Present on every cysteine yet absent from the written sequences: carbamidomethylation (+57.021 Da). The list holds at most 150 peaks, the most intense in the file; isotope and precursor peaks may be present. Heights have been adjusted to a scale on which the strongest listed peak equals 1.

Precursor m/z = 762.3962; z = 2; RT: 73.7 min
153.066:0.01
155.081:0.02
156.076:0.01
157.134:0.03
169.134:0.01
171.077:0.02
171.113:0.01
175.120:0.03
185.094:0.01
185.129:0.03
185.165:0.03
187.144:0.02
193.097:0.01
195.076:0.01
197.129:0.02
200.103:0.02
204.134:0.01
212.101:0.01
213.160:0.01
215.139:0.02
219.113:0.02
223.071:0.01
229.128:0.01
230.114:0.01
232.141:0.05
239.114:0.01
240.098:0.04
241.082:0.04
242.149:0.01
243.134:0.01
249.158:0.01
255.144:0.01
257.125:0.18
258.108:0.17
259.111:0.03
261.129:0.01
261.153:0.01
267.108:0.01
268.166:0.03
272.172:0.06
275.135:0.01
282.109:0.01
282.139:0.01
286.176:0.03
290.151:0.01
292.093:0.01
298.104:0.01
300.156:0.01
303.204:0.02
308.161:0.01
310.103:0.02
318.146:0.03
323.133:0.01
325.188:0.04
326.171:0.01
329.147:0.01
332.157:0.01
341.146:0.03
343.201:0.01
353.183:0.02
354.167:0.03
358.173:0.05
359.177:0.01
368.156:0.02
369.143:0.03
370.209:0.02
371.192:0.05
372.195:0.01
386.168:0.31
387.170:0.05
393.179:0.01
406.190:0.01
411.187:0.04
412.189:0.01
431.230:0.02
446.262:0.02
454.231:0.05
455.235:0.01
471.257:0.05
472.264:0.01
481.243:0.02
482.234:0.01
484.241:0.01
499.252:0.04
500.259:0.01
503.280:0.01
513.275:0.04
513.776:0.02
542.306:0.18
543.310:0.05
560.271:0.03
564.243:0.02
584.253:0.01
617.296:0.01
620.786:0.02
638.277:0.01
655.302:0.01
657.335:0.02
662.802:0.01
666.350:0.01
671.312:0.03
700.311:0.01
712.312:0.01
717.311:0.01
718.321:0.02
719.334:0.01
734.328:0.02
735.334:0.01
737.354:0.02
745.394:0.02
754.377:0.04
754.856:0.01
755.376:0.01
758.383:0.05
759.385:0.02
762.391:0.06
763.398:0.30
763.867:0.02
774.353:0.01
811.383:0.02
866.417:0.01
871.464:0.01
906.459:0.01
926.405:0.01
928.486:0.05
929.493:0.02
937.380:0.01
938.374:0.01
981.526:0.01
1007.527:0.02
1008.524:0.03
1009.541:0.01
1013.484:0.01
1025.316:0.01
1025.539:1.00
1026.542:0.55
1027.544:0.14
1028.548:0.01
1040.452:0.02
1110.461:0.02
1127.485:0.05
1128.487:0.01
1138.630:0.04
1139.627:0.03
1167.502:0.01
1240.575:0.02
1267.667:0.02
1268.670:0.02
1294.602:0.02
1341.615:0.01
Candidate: GAQEIPGLTDGNVPR 99%
Formula: C64H106N20O23
Theoretical neutral mass: 1522.7740 Da
Precursor mass error: +2.5 ppm
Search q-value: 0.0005
Source protein: 40S ribosomal protein S6 (RpS6, Q5UAN8)
Protein positions: 117-131
Taxon: Bombyx mori
Observed mass: 1522.778 Da
Order taken from the database: G1-Q3, G11-V13
Matched peaks:
y1	175.12
y2	272.17
y5	542.31
y6	657.34
y7	758.38
y8	871.46
y9	928.49
y10	1025.54
y10²⁺	513.28
y11	1138.63
y12	1267.67
b3	257.13
b4	386.17
b5	499.25
y2-NH3	255.14
y10-H2O	1007.53
b3-H2O	239.11
b3-NH3	240.10
b4-H2O	368.16
b4-NH3	369.14
b5-H2O	481.24
a3	229.13
a4	358.17
a5	471.26
parent²⁺	762.39
internal-PG	155.08
internal-VP-CO	169.13
internal-GL	171.11
internal-LT-CO	187.14
internal-VP	197.13
internal-AQ	200.10
internal-LT	215.14
internal-QE-CO	230.11
internal-EI	243.13
internal-QE	258.11
internal-IPG	268.17
internal-AQE	329.15
internal-QEI-H2O	353.18
internal-QEI	371.19
internal-PGLTD	484.24
internal-QE+i	259.11
a4+i	359.18
internal-QEI+i	372.20
b4+i	387.17
a5+i	472.26
b5+i	500.26
y10²⁺+i	513.78
y5+i	543.31
y7+i	759.39
y9+i	929.49
y10+i	1026.54
y10+2i	1027.54
y10+3i	1028.55
y11+i	1139.63
y12+i	1268.67

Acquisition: In terms of species, the sample is from Bombyx mori. Recorded for this sample: material: whole animal; time: egg, freshly laid (white); stage: egg. The proteins were cleaved with trypsin. Spectra were acquired by HCD fragmentation; the instrument was Orbitrap Exploris 480.